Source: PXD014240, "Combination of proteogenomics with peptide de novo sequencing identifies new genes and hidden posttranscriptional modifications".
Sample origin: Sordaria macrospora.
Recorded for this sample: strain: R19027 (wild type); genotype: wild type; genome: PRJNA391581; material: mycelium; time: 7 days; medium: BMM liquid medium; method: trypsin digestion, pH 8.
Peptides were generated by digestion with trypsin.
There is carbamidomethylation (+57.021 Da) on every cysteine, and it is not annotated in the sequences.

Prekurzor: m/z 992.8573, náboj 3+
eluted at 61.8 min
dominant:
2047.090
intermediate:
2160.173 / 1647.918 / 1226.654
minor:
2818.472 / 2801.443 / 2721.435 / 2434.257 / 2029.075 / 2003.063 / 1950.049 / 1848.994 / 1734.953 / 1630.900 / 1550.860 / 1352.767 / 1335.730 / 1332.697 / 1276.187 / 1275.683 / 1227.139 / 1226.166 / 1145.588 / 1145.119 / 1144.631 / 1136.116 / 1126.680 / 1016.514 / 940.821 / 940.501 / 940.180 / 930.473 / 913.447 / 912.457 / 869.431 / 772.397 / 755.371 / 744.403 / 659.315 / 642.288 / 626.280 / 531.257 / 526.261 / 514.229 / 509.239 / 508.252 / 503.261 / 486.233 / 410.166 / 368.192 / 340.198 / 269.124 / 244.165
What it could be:
1) SAPGNVYQLPTNSPPTPELGSSRPLLQR: 0.99
Precursor error: +1.2 ppm; Intensity explained: 77%; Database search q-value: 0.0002; Organism: Sordaria macrospora; Observed mass: 2975.550 Da; Peptide ends: one end was not made by the enzyme
Fragment annotation: 269.124 [int PGN], 368.192 [int PGNV], 410.166 [b(5)-17], 508.252 [b(6)-18], 509.239 [b(6)-17], 526.261 [b(6)], 531.257 [int PGNVY], 659.315 [int PGNVYQ], 912.457 [b(9)-18], 913.447 [b(9)-17], 930.473 [b(9)], 1126.680 [y(10)], 1136.116 [y(21)-17^2+], 1144.631 [y(21)^2+], 1226.166 [y(22)^2+], 1275.683 [y(23)^2+], 1276.187 [y(23)^2+ iso1], 1332.697 [y(24)^2+], 1335.730 [y(12)-17], 1352.767 [y(12)], 1550.860 [y(14)], 1630.900 [y(15)-17], 1647.918 [y(15)], 1734.953 [y(16)], 1848.994 [y(17)], 1950.049 [y(18)], 2029.075 [y(19)-18], 2047.090 [y(19)], 2160.173 [y(20)], 2434.257 [y(22)-17], 2721.435 [y(25)], 2801.443 [y(26)-17], 2818.472 [y(26)]